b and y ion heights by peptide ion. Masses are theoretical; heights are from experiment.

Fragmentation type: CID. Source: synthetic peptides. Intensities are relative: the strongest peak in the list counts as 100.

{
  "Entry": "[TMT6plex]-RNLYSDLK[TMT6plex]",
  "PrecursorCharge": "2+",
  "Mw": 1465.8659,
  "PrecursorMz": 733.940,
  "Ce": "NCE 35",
  "productMz": [978.521, 489.360, 691.419, 376.276, 1081.609, 1091.605, 386.271, 604.387, 854.482, 967.566, 776.462, 863.494, 500.314, 613.398, 546.306],
  "h": [100, 96, 21, 15, 10, 8, 6, 6, 6, 5, 4, 4, 3, 3, 2],
  "ann": ["b6", "y2", "y4", "y1", "y7", "b7", "b1", "y3", "y5", "y6", "b4", "b5", "b2", "b3", "b7 2+"]
}

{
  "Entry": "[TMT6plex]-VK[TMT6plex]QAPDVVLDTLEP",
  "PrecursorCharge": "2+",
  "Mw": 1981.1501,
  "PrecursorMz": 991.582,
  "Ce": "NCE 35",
  "productMz": [934.051, 762.464, 869.529, 812.987, 704.950, 648.408, 814.555, 598.874, 885.592, 1097.672, 1295.809, 1296.668],
  "h": [100, 16, 16, 12, 5, 4, 3, 2, 2, 1, 1, 1],
  "ann": ["b13 2+", "b10 2+", "b12 2+", "b11 2+", "b9 2+", "b8 2+", "b3", "b7 2+", "b4", "b6", "b8", "y12"]
}

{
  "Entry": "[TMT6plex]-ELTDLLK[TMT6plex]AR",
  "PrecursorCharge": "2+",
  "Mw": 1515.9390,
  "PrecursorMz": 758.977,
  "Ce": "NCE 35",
  "productMz": [688.371, 829.582, 359.213, 1158.741, 1045.657, 579.874, 671.921, 472.297, 1342.835, 415.295, 944.609, 636.402, 716.498, 603.414, 573.345, 801.456, 914.540, 1271.797, 358.753, 523.332, 246.156],
  "h": [100, 94, 23, 21, 19, 18, 18, 16, 16, 13, 12, 11, 11, 10, 9, 8, 7, 7, 2, 2, 1],
  "ann": ["b4", "y5", "b1", "y8", "y7", "y8 2+", "b8 2+", "b2", "b8", "y5 2+", "y6", "b7 2+", "y4", "y3", "b3", "b5", "b6", "b7", "y4 2+", "y7 2+", "y2"]
}

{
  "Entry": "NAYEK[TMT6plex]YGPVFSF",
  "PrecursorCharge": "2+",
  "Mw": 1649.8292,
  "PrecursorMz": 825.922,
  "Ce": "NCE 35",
  "productMz": [743.382, 699.866, 998.514, 1055.536, 816.393, 1251.657, 653.329, 596.308, 626.332, 733.382, 835.451, 400.187, 1173.651, 1302.693, 651.850, 349.151, 768.900, 478.193, 576.798, 587.329, 253.118, 528.272, 1398.725, 1465.756],
  "h": [100, 85, 44, 42, 30, 28, 27, 26, 26, 22, 21, 11, 9, 8, 6, 4, 4, 2, 2, 2, 1, 1, 1, 1],
  "ann": ["b11 2+", "b10 2+", "b6", "b7", "y7", "b9", "y6", "y5", "b9 2+", "y10 2+", "b5", "y3", "y8", "y9", "y9 2+", "b3", "y11 2+", "b4", "b8 2+", "y8 2+", "y2", "b7 2+", "b10", "y10"]
}

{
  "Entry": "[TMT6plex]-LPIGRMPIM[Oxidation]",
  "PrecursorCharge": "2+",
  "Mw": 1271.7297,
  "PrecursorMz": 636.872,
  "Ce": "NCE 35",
  "productMz": [930.490, 343.254, 497.807, 554.349, 383.760, 449.281, 553.391],
  "h": [100, 52, 10, 10, 7, 3, 3],
  "ann": ["y8", "b1", "b7 2+", "b8 2+", "b5 2+", "b6 2+", "b3"]
}

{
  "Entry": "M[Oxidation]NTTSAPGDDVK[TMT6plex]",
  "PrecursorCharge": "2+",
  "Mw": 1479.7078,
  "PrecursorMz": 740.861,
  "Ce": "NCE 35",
  "productMz": [859.472, 1017.541, 622.250, 930.509, 376.276, 1118.589, 590.371, 475.344, 705.398, 464.181, 551.213, 891.351, 1105.447, 1219.637, 262.086, 363.133, 430.240, 559.798, 610.322, 719.303, 762.419, 1006.378, 465.758],
  "h": [100, 15, 14, 14, 8, 8, 5, 4, 4, 3, 3, 3, 3, 3, 2, 2, 2, 2, 2, 2, 2, 2, 1],
  "ann": ["y6", "y8", "b6", "y7", "y1", "y9", "y3", "y2", "y4", "b4", "b5", "b9", "b11", "y10", "b2", "b3", "y6 2+", "y9 2+", "y10 2+", "b7", "y5", "b10", "y7 2+"]
}

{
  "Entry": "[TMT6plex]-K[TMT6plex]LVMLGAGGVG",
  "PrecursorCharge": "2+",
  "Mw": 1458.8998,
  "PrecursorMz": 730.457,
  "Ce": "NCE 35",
  "productMz": [643.407, 692.941, 586.385, 614.896, 550.867, 522.356, 799.581, 930.621, 1043.705, 587.428, 700.512, 1100.727, 1171.764, 1285.807, 530.293, 661.334],
  "h": [100, 42, 28, 19, 13, 9, 6, 6, 6, 3, 3, 2, 2, 2, 1, 1],
  "ann": ["b9 2+", "b10 2+", "b7 2+", "b8 2+", "b6 2+", "b5 2+", "b3", "b4", "b5", "b1", "b2", "b6", "b7", "b9", "y7", "y8"]
}